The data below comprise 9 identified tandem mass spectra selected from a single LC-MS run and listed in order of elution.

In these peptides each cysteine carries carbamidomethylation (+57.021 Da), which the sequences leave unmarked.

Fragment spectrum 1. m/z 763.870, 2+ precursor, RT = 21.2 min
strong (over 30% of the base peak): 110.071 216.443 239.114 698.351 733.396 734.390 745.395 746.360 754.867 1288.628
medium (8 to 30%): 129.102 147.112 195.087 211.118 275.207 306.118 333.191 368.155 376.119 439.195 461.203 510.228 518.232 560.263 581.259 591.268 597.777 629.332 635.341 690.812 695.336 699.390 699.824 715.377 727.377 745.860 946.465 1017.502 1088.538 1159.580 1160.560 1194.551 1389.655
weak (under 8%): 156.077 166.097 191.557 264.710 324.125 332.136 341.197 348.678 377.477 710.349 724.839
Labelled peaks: 147.112: y1 +K | 333.191: y2 +W | 591.268: y4 +EE | 946.465: y7 +AQR | 1017.502: y8 +A | 1088.538: y9 +A | 1159.580: y10 +A | 1288.628: y11 +E | 1389.655: y12 +T | 695.336: y12++ | 239.114: b2 +HT | 368.155: b3 +E | 439.195: b4 +A | 510.228: b5 +A | 581.259: b6 +A | 1194.551: b11 | 597.777: b11++ | 690.812: b12++ +W | 129.102: y1-H2O | 211.118: a2 | 754.867: precursor-H2O++ | 110.071: imm(H)
Plausible peptides:
1. HTEAAAAQREEWK: 99%
Chemical formula: C65H99N21O22
Residues whose order the peaks leave open: A7-R9

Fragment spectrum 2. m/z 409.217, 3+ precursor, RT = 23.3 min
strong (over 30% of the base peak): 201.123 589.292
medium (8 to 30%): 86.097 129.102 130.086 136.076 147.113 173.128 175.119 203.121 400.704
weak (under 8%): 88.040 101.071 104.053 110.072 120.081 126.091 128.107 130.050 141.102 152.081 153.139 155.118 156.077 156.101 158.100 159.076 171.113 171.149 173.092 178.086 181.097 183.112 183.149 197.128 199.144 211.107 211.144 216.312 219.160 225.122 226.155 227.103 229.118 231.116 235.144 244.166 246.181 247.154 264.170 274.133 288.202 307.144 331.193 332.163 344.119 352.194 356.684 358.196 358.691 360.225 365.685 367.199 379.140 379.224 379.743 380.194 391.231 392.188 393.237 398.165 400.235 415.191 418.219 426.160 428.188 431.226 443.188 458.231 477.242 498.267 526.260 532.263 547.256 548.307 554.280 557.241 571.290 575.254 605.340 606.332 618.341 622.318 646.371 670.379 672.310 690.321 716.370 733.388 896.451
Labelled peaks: 147.113: y1 +K | 548.307: y5 | 605.340: y6 +G | 733.388: y7 +Q | 367.199: y7++ | 896.451: y8 +Y | 498.267: y9++ +V | 231.116: b2 +MV | 129.102: y1-H2O | 130.086: y1-NH3 | 716.370: y7-NH3 | 358.196: y7-H2O++ | 358.691: y7-NH3++ | 203.121: a2 | 101.071: imm(Q) | 104.053: imm(M) | 136.076: imm(Y)
Plausible peptides:
1. MVVYQGGTSRK: 90%
Chemical formula: C52H88N16O16S
Residues whose order the peaks leave open: M1-V2, G7-R10

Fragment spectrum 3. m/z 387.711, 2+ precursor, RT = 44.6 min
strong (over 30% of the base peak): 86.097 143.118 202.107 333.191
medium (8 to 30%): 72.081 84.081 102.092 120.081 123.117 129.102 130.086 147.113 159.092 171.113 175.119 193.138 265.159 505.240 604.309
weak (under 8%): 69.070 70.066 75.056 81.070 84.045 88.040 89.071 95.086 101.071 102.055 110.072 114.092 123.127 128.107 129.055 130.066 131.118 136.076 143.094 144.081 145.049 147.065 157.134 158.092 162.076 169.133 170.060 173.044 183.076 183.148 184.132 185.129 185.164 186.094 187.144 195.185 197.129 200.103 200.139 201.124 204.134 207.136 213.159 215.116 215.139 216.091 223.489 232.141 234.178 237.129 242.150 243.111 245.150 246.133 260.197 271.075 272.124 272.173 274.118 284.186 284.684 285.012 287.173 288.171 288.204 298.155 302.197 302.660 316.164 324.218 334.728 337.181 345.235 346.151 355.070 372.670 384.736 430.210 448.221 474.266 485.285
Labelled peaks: 147.113: y1 +K | 333.191: y2 +W | 448.221: y3 +D | 505.240: y4 +G | 604.309: y5 +V | 302.660: y5++ | 171.113: b2 +GI | 129.102: y1-H2O | 130.086: y1-NH3 | 316.164: y2-NH3 | 430.210: y3-H2O | 143.118: a2 | 185.164: internal IV-CO | 213.159: internal IV | 272.124: internal VGD | 72.081: imm(V) | 84.081: imm(K-NH3) | 86.097: imm(L/I) | 88.040: imm(D) | 159.092: imm(W)
Plausible peptides:
1. GIVGDWK: 99%
Chemical formula: C36H55N9O10
Residues whose order the peaks leave open: G1-I2

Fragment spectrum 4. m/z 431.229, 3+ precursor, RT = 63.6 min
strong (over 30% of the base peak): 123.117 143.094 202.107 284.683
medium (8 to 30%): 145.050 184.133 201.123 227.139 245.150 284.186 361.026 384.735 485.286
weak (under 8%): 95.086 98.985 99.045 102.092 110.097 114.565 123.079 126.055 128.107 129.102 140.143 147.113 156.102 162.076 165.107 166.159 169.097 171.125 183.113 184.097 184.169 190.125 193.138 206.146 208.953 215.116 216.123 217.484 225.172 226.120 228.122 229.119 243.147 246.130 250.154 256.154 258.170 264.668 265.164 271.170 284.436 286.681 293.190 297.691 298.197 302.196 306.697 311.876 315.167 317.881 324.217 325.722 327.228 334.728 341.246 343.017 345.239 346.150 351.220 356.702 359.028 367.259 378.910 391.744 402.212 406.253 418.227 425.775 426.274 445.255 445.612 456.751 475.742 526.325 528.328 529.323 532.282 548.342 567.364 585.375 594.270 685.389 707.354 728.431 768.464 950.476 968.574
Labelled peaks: 147.113: y1 +K | 594.270: y4 +CWT | 707.354: y5 +I | 418.227: y6++ +K | 950.476: y7 +D | 475.742: y7++ | 532.282: y8++ +I | 229.119: b2 +DL | 129.102: y1-H2O | 201.123: a2
Plausible peptides:
1. DLIDKICWTK: 90%
Chemical formula: C58H94N14O17S
Residues whose order the peaks leave open: D1-L2, C7-T9

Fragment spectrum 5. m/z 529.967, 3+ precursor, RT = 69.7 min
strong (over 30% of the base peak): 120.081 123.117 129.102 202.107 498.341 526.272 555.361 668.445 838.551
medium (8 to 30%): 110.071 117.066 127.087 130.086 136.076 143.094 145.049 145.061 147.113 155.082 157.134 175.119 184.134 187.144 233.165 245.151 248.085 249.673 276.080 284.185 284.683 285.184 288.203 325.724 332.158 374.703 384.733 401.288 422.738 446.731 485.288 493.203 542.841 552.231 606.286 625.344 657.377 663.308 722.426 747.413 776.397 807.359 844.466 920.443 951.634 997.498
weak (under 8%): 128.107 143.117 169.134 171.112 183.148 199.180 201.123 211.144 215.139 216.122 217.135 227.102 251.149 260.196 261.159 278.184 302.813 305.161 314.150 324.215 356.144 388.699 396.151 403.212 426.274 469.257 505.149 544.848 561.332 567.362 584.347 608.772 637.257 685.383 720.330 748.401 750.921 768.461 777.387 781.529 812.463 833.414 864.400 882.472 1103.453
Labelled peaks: 175.119: y1 +R | 288.203: y2 +I | 401.288: y3 +L | 498.341: y4 +P | 249.673: y4++ | 555.361: y5 +G | 278.184: y5++ | 668.445: y6 +L | 781.529: y7 +I | 838.551: y8 +G | 951.634: y9 +L | 544.848: y10++ +H | 722.426: y13++ +PEE | 750.921: y14++ +G | 145.061: b2 +SG | 637.257: b6 | 807.359: b8 +LG | 920.443: b9 +I | 117.066: a2 | 356.144: internal PEE | 396.151: internal EEH | 493.203: internal PEEH | 606.286: internal PEEHL | 663.308: internal PEEHLG | 110.071: imm(H)
Plausible peptides:
1. SGPEEHLGILGPLIR: 99%
Chemical formula: C71H118N20O21
Residues whose order the peaks leave open: P3-E5

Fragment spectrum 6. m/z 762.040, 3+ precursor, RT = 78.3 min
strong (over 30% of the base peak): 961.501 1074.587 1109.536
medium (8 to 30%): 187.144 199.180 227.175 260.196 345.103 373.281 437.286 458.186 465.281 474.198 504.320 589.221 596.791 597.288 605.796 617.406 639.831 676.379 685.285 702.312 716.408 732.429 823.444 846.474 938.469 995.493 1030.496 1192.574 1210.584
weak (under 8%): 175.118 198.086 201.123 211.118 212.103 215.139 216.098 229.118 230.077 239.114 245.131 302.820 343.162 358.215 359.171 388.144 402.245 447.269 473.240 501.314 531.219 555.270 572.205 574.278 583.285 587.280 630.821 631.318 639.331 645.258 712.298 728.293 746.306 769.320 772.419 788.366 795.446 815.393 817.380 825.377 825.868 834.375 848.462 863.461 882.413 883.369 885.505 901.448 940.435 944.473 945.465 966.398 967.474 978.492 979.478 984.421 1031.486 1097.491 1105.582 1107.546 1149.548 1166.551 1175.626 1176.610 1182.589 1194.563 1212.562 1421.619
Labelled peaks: 175.118: y1 +R | 402.245: y3 +IN | 501.314: y4 +V | 716.408: y6 +SQ | 863.461: y7 +F | 978.492: y8 +D | 1107.546: y9 +E | 788.366: b8 | 901.448: b9 +L | 1030.496: b10 +E | 1421.619: b13 +FED | 702.312: b13-H2O++
Plausible peptides:
1. SGFARPGDLEFEDFSQVINR: 90%
Chemical formula: C101H150N28O33
Residues whose order the peaks leave open: S1-D8, S15-Q16, I18-N19

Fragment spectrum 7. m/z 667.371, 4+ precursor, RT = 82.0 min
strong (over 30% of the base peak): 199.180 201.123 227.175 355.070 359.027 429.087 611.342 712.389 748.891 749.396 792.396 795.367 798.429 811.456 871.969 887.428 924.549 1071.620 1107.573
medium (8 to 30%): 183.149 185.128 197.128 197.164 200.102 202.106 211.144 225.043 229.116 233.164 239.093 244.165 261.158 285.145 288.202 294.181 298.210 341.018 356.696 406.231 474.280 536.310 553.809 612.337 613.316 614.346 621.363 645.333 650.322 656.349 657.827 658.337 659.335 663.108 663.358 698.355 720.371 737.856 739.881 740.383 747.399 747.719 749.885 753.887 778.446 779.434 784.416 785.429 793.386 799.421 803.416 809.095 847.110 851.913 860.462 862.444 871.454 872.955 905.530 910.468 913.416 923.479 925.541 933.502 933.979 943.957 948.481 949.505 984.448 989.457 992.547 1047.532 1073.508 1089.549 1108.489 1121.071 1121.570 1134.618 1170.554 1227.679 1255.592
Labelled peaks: 288.202: y2 +LR | 474.280: y3 +W | 611.342: y4 +H | 712.389: y5 +T | 356.696: y5++ | 811.456: y6 +V | 406.231: y6++ | 924.549: y7 +L | 1071.620: y8 +F | 536.310: y8++ | 1227.679: y10 +GV | 614.346: y10++ | 1047.532: y19++ | 1121.071: y20++ +F | 747.719: y20+++ | 785.429: y21+++ +I | 809.095: y22+++ +A | 925.541: b9 | 613.316: b12++ +GNE | 748.891: b15++ +LTG | 798.429: b16++ +V | 871.969: b17++ +F | 739.881: b15-H2O++ | 740.383: b15-NH3++ | 663.108: precursor-NH3++++ | 298.210: internal IAI | 663.358: precursor-NH3++++ 13C | 749.396: b15++ 13C | 1121.570: y20++ 13C
Plausible peptides:
1. KIAIFGGTHGNELTGVFLVTHWLR: 99%
Chemical formula: C125H192N34O31
Residues whose order the peaks leave open: K1-I2, G6-H9, G10-E12, L13-T14, L23-R24

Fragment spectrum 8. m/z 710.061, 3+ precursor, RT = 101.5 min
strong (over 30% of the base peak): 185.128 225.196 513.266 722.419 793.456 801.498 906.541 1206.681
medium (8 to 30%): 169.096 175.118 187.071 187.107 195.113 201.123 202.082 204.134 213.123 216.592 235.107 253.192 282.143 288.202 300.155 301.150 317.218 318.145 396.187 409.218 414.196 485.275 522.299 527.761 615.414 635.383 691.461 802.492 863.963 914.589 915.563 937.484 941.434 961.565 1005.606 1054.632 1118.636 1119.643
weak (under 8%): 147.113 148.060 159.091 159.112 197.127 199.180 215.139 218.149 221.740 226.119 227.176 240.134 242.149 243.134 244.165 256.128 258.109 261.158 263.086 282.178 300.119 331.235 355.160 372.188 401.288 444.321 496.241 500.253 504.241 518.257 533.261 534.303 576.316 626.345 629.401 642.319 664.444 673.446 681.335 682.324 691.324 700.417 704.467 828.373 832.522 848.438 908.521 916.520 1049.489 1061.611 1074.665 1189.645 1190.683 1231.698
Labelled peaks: 147.113: y1 +K | 218.149: y2 +A | 331.235: y3 +L | 444.321: y4 +L | 704.467: y6 +FI | 832.522: y7 +Q | 961.565: y8 +E | 1074.665: y9 +L | 300.119: b3 +(ac)-AGE | 414.196: b8++ | 941.434: b9 +N | 527.761: b10++ +L | 201.123: y2-NH3
Plausible peptides:
1. (ac)-AGEQKPSSNLLEQFILLAK: 90%
Chemical formula: C96H158N24O30
Residues whose order the peaks leave open: A1-E3, Q4-S8, F14-I15

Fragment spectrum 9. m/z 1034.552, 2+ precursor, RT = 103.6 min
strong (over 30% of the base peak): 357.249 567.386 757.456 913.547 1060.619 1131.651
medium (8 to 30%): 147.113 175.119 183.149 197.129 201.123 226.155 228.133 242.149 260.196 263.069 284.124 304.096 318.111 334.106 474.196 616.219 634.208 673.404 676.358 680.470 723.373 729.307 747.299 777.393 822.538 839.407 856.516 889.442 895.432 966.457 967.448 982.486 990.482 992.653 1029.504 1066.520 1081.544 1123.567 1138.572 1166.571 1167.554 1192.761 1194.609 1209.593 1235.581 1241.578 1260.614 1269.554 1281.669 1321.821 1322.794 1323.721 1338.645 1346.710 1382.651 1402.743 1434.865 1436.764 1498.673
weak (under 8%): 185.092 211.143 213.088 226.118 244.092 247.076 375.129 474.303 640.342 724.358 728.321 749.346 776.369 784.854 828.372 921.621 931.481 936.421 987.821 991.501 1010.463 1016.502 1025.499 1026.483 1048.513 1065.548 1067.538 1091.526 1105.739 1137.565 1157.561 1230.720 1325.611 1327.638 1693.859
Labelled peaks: 260.196: y2 +KL | 357.249: y3 +P | 567.386: y5 +PI | 680.470: y6 +I | 822.538: y8 +AA | 921.621: y9 +V | 992.653: y10 +A | 1105.739: y11 +I | 1192.761: y12 +S | 1321.821: y13 +E | 1434.865: y14 +I | 634.208: b6 | 747.299: b7 +I | 1693.859: b17-H2O | 242.149: internal AVA
Plausible peptides:
1. GTDECAIESIAVAAIPIPKL: 99%
Chemical formula: C91H154N22O30S
Residues whose order the peaks leave open: G1-A6, P16-I17, K19-L20

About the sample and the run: Biological source: Mus musculus. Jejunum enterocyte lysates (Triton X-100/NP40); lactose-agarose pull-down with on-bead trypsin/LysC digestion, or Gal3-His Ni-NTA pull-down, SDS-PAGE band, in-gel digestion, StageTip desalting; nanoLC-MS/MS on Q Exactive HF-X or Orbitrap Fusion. Sample conditions: strain: C57BL/6; material: jejunum enterocytes. Protein cleavage by trypsin. Fragmented by HCD.